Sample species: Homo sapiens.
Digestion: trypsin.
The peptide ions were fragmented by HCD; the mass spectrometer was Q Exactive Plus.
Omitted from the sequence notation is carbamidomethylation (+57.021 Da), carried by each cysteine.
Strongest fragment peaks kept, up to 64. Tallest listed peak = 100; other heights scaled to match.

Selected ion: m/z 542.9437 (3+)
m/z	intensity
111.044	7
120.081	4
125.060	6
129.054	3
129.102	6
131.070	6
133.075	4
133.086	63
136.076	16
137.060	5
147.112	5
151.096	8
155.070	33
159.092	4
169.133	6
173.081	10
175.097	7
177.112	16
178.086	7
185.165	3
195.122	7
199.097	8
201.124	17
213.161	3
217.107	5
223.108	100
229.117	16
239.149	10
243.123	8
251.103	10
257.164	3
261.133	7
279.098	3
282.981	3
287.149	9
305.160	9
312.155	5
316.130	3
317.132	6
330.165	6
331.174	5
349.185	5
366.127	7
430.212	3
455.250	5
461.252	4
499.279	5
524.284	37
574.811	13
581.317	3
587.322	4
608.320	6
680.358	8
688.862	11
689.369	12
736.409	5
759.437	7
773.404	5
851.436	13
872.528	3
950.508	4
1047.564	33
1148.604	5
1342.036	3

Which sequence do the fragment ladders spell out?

The neutral mass of the precursor (m/z 542.9437, 3+) is 1625.809 Da.

y ladder from the C-terminus, baseline water + proton = 19.018:
y1 147.112: +128.094 = K
y3 461.252: +314.140 = tentatively Q + W, order unknown
y4 608.320: +147.068 = F
y5 736.409: +128.089 = K
y6 851.436: +115.027 = D
y7 950.508: +99.072 = V
y8 1047.564: +97.056 = P
y9 1148.604: +101.040 = T
Gap from the last y ion to MH+: 478.21 = a stretch of undetermined residues

b series, read from the N-terminus, beginning at a proton (1.007):
b2 251.103: +250.096 = tentatively S + Y, order unknown
b3 366.127: +115.024 = D

The complement of y 1148.604 lies 113.09 from b 366.127: L/I

Together the steps give (250.096 Da)DLTPVDKF(314.140 Da)K, with each open stretch written as its mass. L stands for leucine or isoleucine, which have the same mass.

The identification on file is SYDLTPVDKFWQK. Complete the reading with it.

- SY: calculated 250.095, observed 250.096
- WQ: calculated 314.138, observed 314.140
Total: 1625.809 Da calculated, 1625.809 Da from the precursor.

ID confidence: firm
Fragment assignments:
147.112 y1
461.252 y3
608.320 y4
736.409 y5
851.436 y6
950.508 y7
1047.564 y8
524.284 y8^2+
1148.604 y9
574.811 y9^2+
688.862 y11^2+
251.103 b2
366.127 b3
129.102 y1-H2O
680.358 y11-NH3^2+
223.108 a2
201.124 internal DL-CO
229.117 internal DL
279.098 internal YD
312.155 internal PVD
330.165 internal DLT
587.322 internal PVDKF
120.081 immonium F
136.076 immonium Y
159.092 immonium W
689.369 y11^2+ M+1